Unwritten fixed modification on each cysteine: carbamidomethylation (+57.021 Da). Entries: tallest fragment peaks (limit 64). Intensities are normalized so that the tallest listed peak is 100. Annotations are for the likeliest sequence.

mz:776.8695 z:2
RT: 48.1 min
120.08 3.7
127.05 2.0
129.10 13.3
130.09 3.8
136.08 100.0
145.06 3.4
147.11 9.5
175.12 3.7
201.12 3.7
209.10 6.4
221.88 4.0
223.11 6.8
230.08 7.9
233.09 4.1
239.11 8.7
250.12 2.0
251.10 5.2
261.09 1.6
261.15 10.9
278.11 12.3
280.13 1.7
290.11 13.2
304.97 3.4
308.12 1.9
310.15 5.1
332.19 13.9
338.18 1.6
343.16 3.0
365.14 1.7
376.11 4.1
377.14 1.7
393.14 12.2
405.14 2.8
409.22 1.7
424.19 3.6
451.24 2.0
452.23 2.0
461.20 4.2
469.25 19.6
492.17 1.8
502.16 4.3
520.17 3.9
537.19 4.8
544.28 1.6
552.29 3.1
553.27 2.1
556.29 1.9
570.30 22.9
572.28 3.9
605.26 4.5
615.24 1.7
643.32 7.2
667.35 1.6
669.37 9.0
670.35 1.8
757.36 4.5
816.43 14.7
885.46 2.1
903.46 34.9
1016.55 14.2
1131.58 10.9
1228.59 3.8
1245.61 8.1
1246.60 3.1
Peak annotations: y(1) = 147.11; y(2) = 261.15; y(3) = 332.19; y(4) = 469.25; y(5) = 570.30; y(6) = 669.37; y(7) = 816.43; y(8) = 903.46; y(9) = 1016.55; y(10) = 1131.58; y(11) = 1245.61; b(2) = 145.06; b(3) = 308.12; b(5) = 537.19; y(1)-H2O = 129.10; y(1)-NH3 = 130.09; y(4)-H2O = 451.24; y(5)-H2O = 552.29; y(5)-NH3 = 553.27; y(8)-H2O = 885.46; y(11)-NH3 = 1228.59; b(2)-H2O = 127.05; b(3)-H2O = 290.11; b(4)-NH3 = 405.14; b(5)-NH3 = 520.17; a(3) = 280.13; int(LS) = 201.12; int(HA) = 209.10; int(SY-CO) = 223.11; int(ND) = 230.08; int(SY-H2O) = 233.09; int(TH) = 239.11; int(YN-CO) = 250.12; int(SY) = 251.10; int(YN) = 278.11; int(THA) = 310.15; int(VTH) = 338.18; int(NDL) = 343.16; int(SYN) = 365.14; int(YND) = 393.14; int(VTHA) = 409.22; int(THAN) = 424.19; F immonium = 120.08; Y immonium = 136.08
Plausible peptides:
* GSYNDLSFVTHANK, 0.99
Modifications: none | Calculated monoisotopic mass: 1551.7318 Da | Share of listed intensity explained: 87% | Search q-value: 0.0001 | From protein: Phosphatidylserine decarboxylase proenzyme, mitochondrial (Pisd, Q8BSF4) | Position in protein: 344-357 | Measured neutral mass: 1551.724 Da | Order not shown by the fragments: G1-S2

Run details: Organism(s): Mus musculus. Sample conditions: material: male germ cells; fraction: fraction 3. Proteins were cut into peptides with trypsin. The peptide ions were fragmented by HCD; the mass spectrometer was Q Exactive HF.